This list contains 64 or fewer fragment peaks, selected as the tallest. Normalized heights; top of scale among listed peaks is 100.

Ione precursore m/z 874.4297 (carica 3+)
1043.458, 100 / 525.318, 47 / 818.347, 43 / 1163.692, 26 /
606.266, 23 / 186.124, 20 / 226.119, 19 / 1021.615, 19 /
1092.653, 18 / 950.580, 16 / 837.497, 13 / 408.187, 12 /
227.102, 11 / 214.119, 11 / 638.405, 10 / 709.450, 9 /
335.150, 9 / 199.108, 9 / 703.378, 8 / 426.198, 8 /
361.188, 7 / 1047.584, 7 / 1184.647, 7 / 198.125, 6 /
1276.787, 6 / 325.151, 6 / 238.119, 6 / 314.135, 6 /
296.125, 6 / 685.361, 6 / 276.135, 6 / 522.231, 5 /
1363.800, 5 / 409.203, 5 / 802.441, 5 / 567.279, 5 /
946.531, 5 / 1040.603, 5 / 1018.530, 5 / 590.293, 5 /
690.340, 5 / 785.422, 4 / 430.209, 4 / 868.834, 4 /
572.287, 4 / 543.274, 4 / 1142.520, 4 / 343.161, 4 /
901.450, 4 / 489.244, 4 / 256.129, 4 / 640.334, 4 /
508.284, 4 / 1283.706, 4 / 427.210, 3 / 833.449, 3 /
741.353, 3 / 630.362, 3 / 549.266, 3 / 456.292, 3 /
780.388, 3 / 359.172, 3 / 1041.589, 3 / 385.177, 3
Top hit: NVFQTLVSFPTGSTVPQPDAAEC[Carbamidomethyl]R, 0.90
Elemental formula: C114H177N31O38S
Monoisotopic mass: 2620.2592 Da
Precursor error: +3.1 ppm
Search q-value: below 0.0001
Protein: ABC transporter substrate-binding protein (OGH68_05380, A0ABY6I5C6)
Protein positions: 62-85
Species: Streptomyces peucetius
Order not fixed by the main ion series: N1-V2, S8-T14, P16-Q17, P18-D19, A20-E22, C23-R24
Assignments: a2 (186.124) | internal PQ-CO (198.125) | internal PT (199.108) | b2 (214.119) | internal PQ (226.119) | internal PTG-H2O (238.119) | internal PTG (256.129) | internal FQ (276.135) | y2 (335.150) | internal PTGS (343.161) | b3 (361.188) | b4 (489.244) | y9++ (522.231) | internal PTGSTV (543.274) | b5-H2O (572.287) | b5 (590.293) | y5 (606.266) | b6-H2O (685.361) | b6 (703.378) | b7-NH3 (785.422) | b7 (802.441) | y7 (818.347) | b9-H2O (1018.530) | y9 (1043.458) | y10 (1142.520)
Further peaks fit a co-eluting peptide: RLVLQTITDKGIVHTLFTEIAPR, 3+, precursor 874.51. Ions: y4 (456.292) | y7 (833.449) | y8 (946.531) | b9 (1040.603) | y9 (1047.584) | y10 (1184.647) | y11 (1283.706)

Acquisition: The origin of the sample is Streptomyces peucetius subsp. caesius. Proteins were digested with trypsin. Spectra were recorded on Q Exactive HF using HCD fragmentation.